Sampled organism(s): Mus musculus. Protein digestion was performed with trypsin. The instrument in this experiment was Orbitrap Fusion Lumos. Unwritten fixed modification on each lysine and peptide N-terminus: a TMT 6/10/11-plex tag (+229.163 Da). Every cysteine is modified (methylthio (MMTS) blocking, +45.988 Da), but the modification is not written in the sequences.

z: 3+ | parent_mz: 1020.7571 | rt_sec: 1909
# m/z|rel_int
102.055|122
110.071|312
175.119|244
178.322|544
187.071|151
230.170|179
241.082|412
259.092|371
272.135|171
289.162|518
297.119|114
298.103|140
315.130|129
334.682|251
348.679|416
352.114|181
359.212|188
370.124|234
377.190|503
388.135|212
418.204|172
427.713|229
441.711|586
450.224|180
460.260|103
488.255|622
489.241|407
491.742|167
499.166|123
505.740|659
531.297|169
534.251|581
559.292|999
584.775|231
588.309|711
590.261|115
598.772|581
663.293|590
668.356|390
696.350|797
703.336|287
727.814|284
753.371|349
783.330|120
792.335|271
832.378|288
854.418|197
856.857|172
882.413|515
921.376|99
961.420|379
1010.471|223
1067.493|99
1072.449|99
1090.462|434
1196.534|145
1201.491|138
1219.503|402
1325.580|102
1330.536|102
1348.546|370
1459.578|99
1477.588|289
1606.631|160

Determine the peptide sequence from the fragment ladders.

Charge 3+ and m/z 1020.7571 put the neutral mass of the precursor at 3059.249 Da.

From a start of water plus a proton (19.018), the y ions read from the C-terminal end:
y1 175.119: +156.101 = R
y2 289.162: +114.043 = N
y3 418.204: +129.042 = E
y4 489.241: +71.037 = A
y5 588.309: +99.068 = V
y6 703.336: +115.027 = D
y7 832.378: +129.042 = E
y8 961.420: +129.042 = E
y9 1090.462: +129.042 = E
y10 1219.503: +129.041 = E
y11 1348.546: +129.043 = E
y12 1477.588: +129.042 = E
y13 1606.631: +129.043 = E
Subtract the last y ion from the whole peptide (MH+): 1453.63 = an unread stretch

Reading from the N-terminal end, the b series starts at a proton (1.007):
b1 359.212: +358.205 = E with the terminal +229.16
b2 488.255: +129.043 = E
b3 559.292: +71.037 = A
b4 696.350: +137.058 = H
b5 753.371: +57.021 = G
b6 882.413: +129.042 = E
b7 1010.471: +128.058 = Q
b8 1067.493: +57.022 = G
b9 1196.534: +129.041 = E
b10 1325.580: +129.046 = E

The complement of y 1606.631 lies 129.05 from b 1325.580: E

The peptide comes out as EEAHGEQGEEEEEEEEEEDVAENR, calculated mass 3059.244 Da.

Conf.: 0.99
Peak annotations: 175.12 (y1+); 289.16 (y2+); 418.20 (y3+); 489.24 (y4+); 588.31 (y5+); 703.34 (y6+); 832.38 (y7+); 961.42 (y8+); 1090.46 (y9+); 1219.50 (y10+); 1348.55 (y11+); 1477.59 (y12+); 1606.63 (y13+); 359.21 (b1+); 488.26 (b2+); 559.29 (b3+); 696.35 (b4+); 348.68 (b4++); 753.37 (b5+); 377.19 (b5++); 882.41 (b6+); 441.71 (b6++); 1010.47 (b7+); 505.74 (b7++); 1067.49 (b8+); 534.25 (b8++); 1196.53 (b9+); 598.77 (b9++); 1325.58 (b10+); 663.29 (b10++); 727.81 (b11++); 792.34 (b12++); 856.86 (b13++); 921.38 (b14++); 272.14 (y2-NH3+); 1072.45 (y9-H2O+); 1201.49 (y10-H2O+); 1330.54 (y11-H2O+); 1459.58 (y12-H2O+); 590.26 (b9-NH3++); 783.33 (b12-H2O++); 460.26 (a2+); 531.30 (a3+); 668.36 (a4+); 854.42 (a6+); 187.07 (int GE); 241.08 (int EE-H2O); 259.09 (int EE); 297.12 (int GEQ-H2O); 315.13 (int GEQ); 370.12 (int EEE-H2O); 388.14 (int EEE); 102.06 (Imm-E); 110.07 (Imm-H); 230.17 (tag ion)